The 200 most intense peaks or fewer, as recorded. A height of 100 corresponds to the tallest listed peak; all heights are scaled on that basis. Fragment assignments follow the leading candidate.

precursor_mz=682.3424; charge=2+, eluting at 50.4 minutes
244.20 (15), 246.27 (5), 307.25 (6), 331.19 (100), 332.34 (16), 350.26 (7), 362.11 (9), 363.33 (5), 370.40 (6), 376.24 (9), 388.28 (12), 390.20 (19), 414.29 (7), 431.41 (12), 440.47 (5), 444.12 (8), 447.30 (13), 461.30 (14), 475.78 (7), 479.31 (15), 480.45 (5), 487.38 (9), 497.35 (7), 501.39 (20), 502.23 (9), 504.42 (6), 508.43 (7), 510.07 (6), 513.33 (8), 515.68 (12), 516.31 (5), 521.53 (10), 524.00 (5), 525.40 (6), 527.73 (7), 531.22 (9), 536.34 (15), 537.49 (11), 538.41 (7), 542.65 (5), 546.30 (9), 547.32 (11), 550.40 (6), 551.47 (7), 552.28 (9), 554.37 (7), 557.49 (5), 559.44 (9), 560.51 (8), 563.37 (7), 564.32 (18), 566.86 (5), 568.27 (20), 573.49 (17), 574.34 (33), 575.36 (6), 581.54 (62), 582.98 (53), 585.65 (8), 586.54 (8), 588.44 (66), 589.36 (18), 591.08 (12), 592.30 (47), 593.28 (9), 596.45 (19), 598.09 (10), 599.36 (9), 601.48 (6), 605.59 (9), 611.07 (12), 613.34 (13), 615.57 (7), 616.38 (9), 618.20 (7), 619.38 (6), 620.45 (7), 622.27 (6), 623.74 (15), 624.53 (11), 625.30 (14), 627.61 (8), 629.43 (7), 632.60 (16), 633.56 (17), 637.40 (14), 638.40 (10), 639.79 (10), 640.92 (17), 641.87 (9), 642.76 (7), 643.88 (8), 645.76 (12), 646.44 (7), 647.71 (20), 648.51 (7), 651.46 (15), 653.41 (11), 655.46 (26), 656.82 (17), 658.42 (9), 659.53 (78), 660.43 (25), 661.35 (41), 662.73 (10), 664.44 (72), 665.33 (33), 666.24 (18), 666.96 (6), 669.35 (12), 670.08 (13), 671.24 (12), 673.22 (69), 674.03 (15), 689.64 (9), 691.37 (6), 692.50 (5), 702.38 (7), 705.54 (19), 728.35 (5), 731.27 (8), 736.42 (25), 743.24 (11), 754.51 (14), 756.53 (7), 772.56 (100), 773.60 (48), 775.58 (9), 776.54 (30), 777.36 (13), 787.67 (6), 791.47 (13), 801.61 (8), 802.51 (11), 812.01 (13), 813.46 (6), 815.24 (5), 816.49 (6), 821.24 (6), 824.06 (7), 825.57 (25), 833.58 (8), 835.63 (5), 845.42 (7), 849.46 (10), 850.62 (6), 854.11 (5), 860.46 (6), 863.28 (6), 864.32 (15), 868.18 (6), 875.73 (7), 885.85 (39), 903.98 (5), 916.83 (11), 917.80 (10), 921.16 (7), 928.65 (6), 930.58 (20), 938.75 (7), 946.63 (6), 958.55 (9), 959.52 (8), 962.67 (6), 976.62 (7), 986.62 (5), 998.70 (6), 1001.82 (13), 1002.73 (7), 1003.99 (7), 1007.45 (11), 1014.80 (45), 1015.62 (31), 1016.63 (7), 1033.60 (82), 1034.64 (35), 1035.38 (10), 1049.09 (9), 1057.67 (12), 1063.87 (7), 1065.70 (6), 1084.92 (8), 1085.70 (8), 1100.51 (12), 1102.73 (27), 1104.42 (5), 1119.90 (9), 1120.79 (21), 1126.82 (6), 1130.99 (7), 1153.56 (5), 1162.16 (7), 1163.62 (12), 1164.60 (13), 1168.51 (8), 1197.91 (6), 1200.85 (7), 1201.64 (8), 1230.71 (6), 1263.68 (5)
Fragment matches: y2+ (244.20); y3+ (331.19); y4+ (388.28); y5+ (501.39); y6+ (588.44); y7+ (659.53); y8+ (772.56); y9+ (885.85); y10+ (1014.80); y11++ (581.54); b3+ (350.26); b4+ (479.31); b5+ (592.30); b6+ (705.54); b7+ (776.54); b9+ (976.62); b10+ (1033.60); b11+ (1120.79); b4-H2O+ (461.30); b5-H2O+ (574.34); b8-H2O+ (845.42); b9-H2O+ (958.55); b11-H2O+ (1102.73); a5+ (564.32); precursor-H2O++ (673.22); b4+ isotope (480.45); y5+ isotope (502.23); b5-H2O+ isotope (575.36); y6+ isotope (589.36); b5+ isotope (593.28); y7+ isotope (660.43); y8+ isotope (773.60); b7+ isotope (777.36); y10+ isotope (1015.62); b10+ isotope (1034.64)
Suggested sequence: SDM[Oxidation]EIIASLGSPK
Confidence in the match: secure, 99%
PTMs: oxidation on M3; Calculated mass: 1362.6701 Da; Backbone bonds with an ion: 10 of 12; Neutral mass: 1362.670 Da; Stretches of unproven order: S1-D2, P12-K13

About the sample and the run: Sample organism: Clostridioides difficile 050-P50-2011. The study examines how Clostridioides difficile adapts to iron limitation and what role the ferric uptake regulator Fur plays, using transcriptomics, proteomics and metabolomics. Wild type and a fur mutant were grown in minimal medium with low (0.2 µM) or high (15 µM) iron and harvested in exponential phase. Sample details: material: cells (cytoplasmic proteome); genotype: wild type; treatment: high iron; dose: 15 µM iron; time: exponential growth phase; medium: Clostridium difficile minimal medium (CDMM). Protease for the digest: trypsin. These are CID spectra acquired on LTQ Orbitrap Elite. Fragment m/z values are accurate only to about 0.5.